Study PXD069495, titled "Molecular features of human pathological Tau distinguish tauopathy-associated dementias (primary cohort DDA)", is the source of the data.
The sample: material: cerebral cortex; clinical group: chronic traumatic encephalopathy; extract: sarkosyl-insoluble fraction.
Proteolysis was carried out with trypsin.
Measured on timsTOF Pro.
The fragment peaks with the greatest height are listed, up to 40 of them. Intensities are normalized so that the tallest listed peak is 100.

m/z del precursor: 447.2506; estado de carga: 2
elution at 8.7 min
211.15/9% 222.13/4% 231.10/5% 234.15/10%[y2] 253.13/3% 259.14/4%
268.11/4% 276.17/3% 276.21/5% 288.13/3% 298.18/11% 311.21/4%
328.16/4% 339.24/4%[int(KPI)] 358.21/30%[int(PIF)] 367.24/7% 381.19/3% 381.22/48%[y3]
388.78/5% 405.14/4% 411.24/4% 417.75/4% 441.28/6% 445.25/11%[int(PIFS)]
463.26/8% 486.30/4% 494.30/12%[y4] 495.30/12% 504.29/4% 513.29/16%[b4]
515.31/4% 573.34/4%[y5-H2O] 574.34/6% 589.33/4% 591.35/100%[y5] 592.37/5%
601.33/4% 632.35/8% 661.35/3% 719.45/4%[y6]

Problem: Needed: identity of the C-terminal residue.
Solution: The residue is lysine (K).

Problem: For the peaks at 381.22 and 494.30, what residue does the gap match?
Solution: A gap of 113.08 fits leucine or isoleucine (L/I), residue mass 113.08.

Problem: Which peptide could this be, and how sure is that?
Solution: C(pam)KPIFSK (0.98)